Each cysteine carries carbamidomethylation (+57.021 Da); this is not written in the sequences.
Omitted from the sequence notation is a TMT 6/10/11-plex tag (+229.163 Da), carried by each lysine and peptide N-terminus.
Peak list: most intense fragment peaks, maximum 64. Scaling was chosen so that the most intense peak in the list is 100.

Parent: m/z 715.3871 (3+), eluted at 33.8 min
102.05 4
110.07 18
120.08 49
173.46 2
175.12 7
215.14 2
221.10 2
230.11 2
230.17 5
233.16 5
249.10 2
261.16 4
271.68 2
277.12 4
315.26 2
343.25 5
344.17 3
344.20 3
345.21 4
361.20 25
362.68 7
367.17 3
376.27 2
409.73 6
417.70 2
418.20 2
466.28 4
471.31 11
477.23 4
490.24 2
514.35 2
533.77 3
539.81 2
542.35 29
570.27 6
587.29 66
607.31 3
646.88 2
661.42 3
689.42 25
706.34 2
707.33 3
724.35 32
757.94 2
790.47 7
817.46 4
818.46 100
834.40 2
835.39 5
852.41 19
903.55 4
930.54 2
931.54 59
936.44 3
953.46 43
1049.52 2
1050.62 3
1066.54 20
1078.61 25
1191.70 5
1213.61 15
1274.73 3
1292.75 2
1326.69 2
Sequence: LQAFEIFLTQHPEWR
P(correct): 99%
Modifications: only the fixed ones | Molecular formula: C99[13C]4H151N24[15N]O25 | Theoretical neutral mass: 2143.1417 Da | Matched intensity: 94% | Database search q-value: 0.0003 | Source protein: Alpha,alpha-trehalose phosphate synthase subunit-like protein (CTHT_0055710, G0SC30)
Labelled peaks: {"175.12": "y(1) +R", "361.20": "y(2) +W", "490.24": "y(3) +E", "587.29": "y(4) +P", "724.35": "y(5) +H", "362.68": "y(5)^2", "852.41": "y(6) +Q", "953.46": "y(7) +T", "477.23": "y(7)^2", "1066.54": "y(8) +L", "533.77": "y(8)^2", "1213.61": "y(9) +F", "607.31": "y(9)^2", "1326.69": "y(10) +I", "343.25": "b(1) +L", "471.31": "b(2) +Q", "542.35": "b(3) +A", "689.42": "b(4) +F", "818.46": "b(5) +E", "931.54": "b(6) +I", "1078.61": "b(7) +F", "1191.70": "b(8) +L", "1292.75": "b(9) +T", "344.17": "y(2)-NH3", "570.27": "y(4)-NH3", "706.34": "y(5)-H2O", "707.33": "y(5)-NH3", "834.40": "y(6)-H2O", "835.39": "y(6)-NH3", "417.70": "y(6)-H2O^2", "418.20": "y(6)-NH3^2", "936.44": "y(7)-NH3", "1049.52": "y(8)-NH3", "1274.73": "b(9)-H2O", "315.26": "a(1)", "514.35": "a(3)", "661.42": "a(4)", "790.47": "a(5)", "903.55": "a(6)", "1050.62": "a(7)", "215.14": "int LT", "230.11": "int TQ", "233.16": "int IF-CO", "261.16": "int IF", "277.12": "int FE", "367.17": "int TQH", "102.05": "imm(E)", "110.07": "imm(H)", "120.08": "imm(F)", "230.17": "cleaved tag"}

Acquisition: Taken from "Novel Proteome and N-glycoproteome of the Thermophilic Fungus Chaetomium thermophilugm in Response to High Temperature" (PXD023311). The sample material stems from Thermochaetoides thermophila. Experimental condition: strain: CGMCC 3.17990; material: mycelium; medium: CCM medium; time: 3 days growth; temperature: 30, 50 and 55 °C mixed in one TMT set; fraction: 4. Protease used: trypsin. These are HCD spectra acquired on Q Exactive Plus.